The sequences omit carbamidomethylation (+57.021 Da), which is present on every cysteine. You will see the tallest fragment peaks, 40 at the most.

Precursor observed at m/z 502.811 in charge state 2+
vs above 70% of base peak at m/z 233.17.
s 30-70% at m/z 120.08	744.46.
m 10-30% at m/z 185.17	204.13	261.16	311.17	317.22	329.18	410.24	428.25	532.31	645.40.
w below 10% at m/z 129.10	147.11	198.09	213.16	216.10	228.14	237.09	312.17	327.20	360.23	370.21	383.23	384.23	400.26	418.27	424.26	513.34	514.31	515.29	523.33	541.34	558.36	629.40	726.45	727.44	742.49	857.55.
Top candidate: FIVINTIGK
P(correct): 99%
Mods: none | Chemical formula: C48H81N11O12 | Calculated monoisotopic mass: 1003.6066 Da | Intensity explained: 87% | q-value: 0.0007 | Source protein: ROK family protein (xylR, D5RDU4) | Position in protein: 136-144 | Taxon: Fusobacterium nucleatum | Measured neutral mass: 1003.607 Da | Order taken from the database: none
Ion assignments: y1 +K = 147.11, y2 +G = 204.13, y3 +I = 317.22, y4 +T = 418.27, y5 +N = 532.31, y6 +I = 645.40, y7 +V = 744.46, y8 +I = 857.55, b2 +FI = 261.16, b3 +V = 360.23, y1-18 = 129.10, y4-18 = 400.26, y5-17 = 515.29, y7-18 = 726.45, y7-17 = 727.44, a2 = 233.17, internal-IV-28 = 185.17, internal-NT-18 = 198.09, internal-IV = 213.16, internal-NT = 216.10, internal-IN = 228.14, internal-INT-18 = 311.17, internal-VIN = 327.20, internal-INT = 329.18, internal-VINT = 428.25, imm. F = 120.08

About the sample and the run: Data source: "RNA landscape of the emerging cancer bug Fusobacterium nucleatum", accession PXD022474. The sample was obtained from Fusobacterium nucleatum subsp. nucleatum ATCC 23726. Experimental condition: strain: ATCC 23726. Proteolytic enzyme: trypsin. Instrument and fragmentation method: Orbitrap Fusion, HCD.